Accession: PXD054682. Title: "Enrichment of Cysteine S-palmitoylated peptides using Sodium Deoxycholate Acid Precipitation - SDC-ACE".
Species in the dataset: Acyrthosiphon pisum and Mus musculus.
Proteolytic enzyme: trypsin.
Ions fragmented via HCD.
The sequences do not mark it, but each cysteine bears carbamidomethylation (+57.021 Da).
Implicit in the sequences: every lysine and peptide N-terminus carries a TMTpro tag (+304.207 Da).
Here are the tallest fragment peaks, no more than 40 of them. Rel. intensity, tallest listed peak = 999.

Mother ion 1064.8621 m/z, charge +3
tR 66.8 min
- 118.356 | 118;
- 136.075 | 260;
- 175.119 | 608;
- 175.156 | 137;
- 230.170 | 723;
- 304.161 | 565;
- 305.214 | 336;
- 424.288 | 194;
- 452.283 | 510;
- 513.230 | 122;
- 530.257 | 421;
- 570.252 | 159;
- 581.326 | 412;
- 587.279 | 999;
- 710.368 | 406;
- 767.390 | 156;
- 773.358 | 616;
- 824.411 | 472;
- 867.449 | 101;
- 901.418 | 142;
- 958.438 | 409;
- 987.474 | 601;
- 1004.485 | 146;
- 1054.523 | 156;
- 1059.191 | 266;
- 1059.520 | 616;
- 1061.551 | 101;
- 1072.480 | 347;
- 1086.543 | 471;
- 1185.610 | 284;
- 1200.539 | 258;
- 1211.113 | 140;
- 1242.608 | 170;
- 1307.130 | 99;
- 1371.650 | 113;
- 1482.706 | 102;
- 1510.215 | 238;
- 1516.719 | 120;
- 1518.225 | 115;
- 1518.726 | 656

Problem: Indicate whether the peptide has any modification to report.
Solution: No, none to report.

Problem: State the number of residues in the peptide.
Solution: Residues: 22.

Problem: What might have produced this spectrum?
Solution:
* FEEGGYVVCNTKQNGQWGPEER, 0.99

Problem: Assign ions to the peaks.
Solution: [(175.12, "y1"), (304.16, "y2"), (530.26, "y4"), (587.28, "y5"), (773.36, "y6"), (901.42, "y7"), (958.44, "y8"), (1072.48, "y9"), (1200.54, "y10"), (867.45, "y12 2+"), (1004.49, "y14 2+"), (452.28, "b1"), (581.33, "b2"), (710.37, "b3"), (767.39, "b4"), (824.41, "b5"), (987.47, "b6"), (1086.54, "b7"), (1185.61, "b8"), (513.23, "y4-NH3"), (570.25, "y5-NH3"), (424.29, "a1"), (1059.19, "precursor-NH3 3+"), (136.08, "Y immonium"), (305.21, "intact tag"), (1059.52, "precursor-NH3 3+ isotope")]

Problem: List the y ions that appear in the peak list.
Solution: y1, y2, y4, y5, y6, y7, y8, y9, y10, y12 and y14.

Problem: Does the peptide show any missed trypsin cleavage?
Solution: Missed cleavages: 1; C-terminal to K12.

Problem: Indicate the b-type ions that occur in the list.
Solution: b1, b2, b3, b4, b5, b6, b7 and b8.